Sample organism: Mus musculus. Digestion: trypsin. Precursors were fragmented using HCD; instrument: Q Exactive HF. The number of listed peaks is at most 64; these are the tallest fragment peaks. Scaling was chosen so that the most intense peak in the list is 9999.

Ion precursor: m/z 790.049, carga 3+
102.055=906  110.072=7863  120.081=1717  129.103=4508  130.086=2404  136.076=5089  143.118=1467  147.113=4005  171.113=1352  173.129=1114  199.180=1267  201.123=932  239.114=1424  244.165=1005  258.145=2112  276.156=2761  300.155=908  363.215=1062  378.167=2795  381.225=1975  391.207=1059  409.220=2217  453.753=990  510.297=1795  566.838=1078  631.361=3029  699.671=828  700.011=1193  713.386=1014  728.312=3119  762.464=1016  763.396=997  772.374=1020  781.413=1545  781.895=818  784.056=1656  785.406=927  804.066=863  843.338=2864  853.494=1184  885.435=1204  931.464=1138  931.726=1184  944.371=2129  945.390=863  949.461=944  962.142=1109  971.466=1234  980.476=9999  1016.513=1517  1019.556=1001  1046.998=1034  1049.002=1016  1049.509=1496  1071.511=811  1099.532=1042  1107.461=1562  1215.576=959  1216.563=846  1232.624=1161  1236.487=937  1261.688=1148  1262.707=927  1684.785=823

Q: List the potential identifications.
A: GLTHPIRMLLEYTDSSYDEK [90%]

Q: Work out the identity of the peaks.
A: 147.113 y1+, 276.156 y2+, 728.312 y6+, 843.338 y7+, 944.371 y8+, 1107.461 y9+, 1236.487 y10+, 980.476 y16++, 1049.002 y17++, 699.671 y17+++, 1099.532 y18++, 171.113 b2+, 409.220 b4+, 453.753 b8++, 510.297 b9++, 566.838 b10++, 631.361 b11++, 1046.998 b18++, 129.103 y1-H2O+, 130.086 y1-NH3+, 258.145 y2-H2O+, 971.466 y16-H2O++, 391.207 b4-H2O+, 143.118 a2+, 244.165 a3+, 381.225 a4+, 784.056 precursor-H2O+++, 239.114 internal TH, 102.055 Imm-E, 110.072 Imm-H, 136.076 Imm-Y, 700.011 y17+++ isotope, 1049.509 y17++ isotope